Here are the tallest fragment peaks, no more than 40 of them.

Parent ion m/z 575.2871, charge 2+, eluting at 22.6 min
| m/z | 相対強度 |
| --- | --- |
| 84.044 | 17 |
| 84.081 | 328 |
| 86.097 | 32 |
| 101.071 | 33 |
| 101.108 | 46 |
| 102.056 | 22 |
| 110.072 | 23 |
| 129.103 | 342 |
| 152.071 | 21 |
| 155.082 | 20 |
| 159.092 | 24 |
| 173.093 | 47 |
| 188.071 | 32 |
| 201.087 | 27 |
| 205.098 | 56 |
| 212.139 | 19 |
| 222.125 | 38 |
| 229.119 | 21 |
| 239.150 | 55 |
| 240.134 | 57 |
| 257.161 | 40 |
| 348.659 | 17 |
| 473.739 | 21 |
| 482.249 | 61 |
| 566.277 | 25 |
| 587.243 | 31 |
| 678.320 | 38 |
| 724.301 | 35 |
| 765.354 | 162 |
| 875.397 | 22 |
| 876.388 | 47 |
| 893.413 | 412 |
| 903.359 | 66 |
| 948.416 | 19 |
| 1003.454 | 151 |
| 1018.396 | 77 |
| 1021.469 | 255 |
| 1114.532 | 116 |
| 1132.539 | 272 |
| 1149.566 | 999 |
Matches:
- KQQSTRESW, probability 0.99
Chemical formula: C48H76N16O17
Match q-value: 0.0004
Species: Homo sapiens
Observed mass: 1148.560 Da
Annotated peaks: y1 at 205.098; y5 at 678.320; y6 at 765.354; y7 at 893.413; y8 at 1021.469; b2 at 257.161; y7-H2O at 875.397; y7-NH3 at 876.388; y8-H2O at 1003.454; b2-H2O at 239.150; b2-NH3 at 240.134; a1 at 101.108; precursor-H2O²⁺ at 566.277; precursor at 1149.566; imm. E-H2O at 84.044; imm. K-NH3 at 84.081; imm. Q at 101.071; imm. E at 102.056; imm. W at 159.092

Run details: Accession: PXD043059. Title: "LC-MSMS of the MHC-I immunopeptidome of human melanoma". The material is from Homo sapiens. The sample: extract: MHC class I immunoprecipitated peptides. The peptides went into the measurement without being digested by a protease. Data acquired on orbitrap.